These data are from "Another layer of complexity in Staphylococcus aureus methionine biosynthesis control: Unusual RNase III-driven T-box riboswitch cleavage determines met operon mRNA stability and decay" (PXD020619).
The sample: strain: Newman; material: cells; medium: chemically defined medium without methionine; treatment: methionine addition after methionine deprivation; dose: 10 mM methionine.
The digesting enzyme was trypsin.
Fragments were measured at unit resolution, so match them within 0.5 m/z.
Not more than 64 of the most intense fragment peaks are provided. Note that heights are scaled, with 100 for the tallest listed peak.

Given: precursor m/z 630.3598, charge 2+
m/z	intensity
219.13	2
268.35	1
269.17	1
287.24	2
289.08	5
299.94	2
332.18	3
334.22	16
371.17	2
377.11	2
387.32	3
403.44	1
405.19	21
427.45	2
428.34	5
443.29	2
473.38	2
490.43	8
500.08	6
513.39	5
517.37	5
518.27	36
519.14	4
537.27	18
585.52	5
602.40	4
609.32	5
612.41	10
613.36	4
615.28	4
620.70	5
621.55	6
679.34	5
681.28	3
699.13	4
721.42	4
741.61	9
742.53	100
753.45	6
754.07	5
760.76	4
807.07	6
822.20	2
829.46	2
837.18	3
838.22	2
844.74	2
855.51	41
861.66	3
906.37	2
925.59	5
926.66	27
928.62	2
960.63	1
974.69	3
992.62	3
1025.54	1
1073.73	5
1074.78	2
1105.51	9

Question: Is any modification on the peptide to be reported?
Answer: Yes, it carries a heavy SILAC label on K11.

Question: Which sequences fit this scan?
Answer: DAFALPYTIIK(+8.01) [99%]

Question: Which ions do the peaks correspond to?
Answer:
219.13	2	?
268.35	1	?
269.17	1	?
287.24	2	?
289.08	5	?
299.94	2	?
332.18	3	?
334.22	16	b3
371.17	2	?
377.11	2	?
387.32	3	b4-18
403.44	1	?
405.19	21	b4
427.45	2	?
428.34	5	y7^2
443.29	2	?
473.38	2	?
490.43	8	?
500.08	6	?
513.39	5	?
517.37	5	?
518.27	36	b5
519.14	4	b5 M+1
537.27	18	y9^2
585.52	5	?
602.40	4	?
609.32	5	?
612.41	10	?
613.36	4	?
615.28	4	b6
620.70	5	?
621.55	6	precursor-18^2
679.34	5	?
681.28	3	?
699.13	4	?
721.42	4	?
741.61	9	?
742.53	100	y6
753.45	6	?
754.07	5	?
760.76	4	?
807.07	6	?
822.20	2	?
829.46	2	?
837.18	3	?
838.22	2	?
844.74	2	?
855.51	41	y7
861.66	3	?
906.37	2	?
925.59	5	?
926.66	27	y8
928.62	2	?
960.63	1	?
974.69	3	?
992.62	3	b9
1025.54	1	?
1073.73	5	y9
1074.78	2	y9 M+1
1105.51	9	b10

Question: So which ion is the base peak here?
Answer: m/z 742.53 is identified as y6, representing the last 6 residues (PYTIIK), charge 1+.